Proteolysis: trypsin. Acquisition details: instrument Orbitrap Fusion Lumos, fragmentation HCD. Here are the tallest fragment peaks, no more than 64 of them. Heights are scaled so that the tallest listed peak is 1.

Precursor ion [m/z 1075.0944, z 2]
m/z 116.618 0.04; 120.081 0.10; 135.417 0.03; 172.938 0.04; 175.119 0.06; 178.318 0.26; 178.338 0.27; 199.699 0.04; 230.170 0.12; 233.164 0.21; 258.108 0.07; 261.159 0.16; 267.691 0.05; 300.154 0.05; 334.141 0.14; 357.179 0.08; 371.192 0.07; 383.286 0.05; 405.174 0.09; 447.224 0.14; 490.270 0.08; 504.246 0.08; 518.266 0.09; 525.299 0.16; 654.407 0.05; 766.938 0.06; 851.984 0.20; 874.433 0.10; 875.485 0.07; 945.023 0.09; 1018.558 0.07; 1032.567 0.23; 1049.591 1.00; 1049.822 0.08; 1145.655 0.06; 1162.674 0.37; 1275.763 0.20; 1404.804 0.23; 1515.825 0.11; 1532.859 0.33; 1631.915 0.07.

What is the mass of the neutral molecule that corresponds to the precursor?
M = (m/z − 1.00728) × 2 = 2148.174 Da.

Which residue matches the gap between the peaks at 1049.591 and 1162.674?
The peaks are 113.083 apart, matching leucine or isoleucine (L/I) with residue mass 113.084.

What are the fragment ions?
120.081 is immonium F; 175.119 is y1; 230.170 is cleaved tag; 233.164 is a2; 258.108 is QE internal; 261.159 is b2; 334.141 is FAD internal; 357.179 is VQE internal; 371.192 is QEL internal; 405.174 is FADA internal; 447.224 is b4; 490.270 is a5; 518.266 is b5; 766.938 is y10 2+; 851.984 is y12 2+; 874.433 is b8; 875.485 is PQYK(+229.16)E internal; 945.023 is y14 2+; 1018.558 is y15 2+; 1032.567 is y6-NH3; 1049.591 is y6; 1145.655 is y7-NH3; 1162.674 is y7; 1275.763 is y8; 1404.804 is y9; 1515.825 is y10-NH3; 1532.859 is y10; 1631.915 is y11

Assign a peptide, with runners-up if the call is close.
- LFADAVQELLPQYK(+229.16)ER [99%]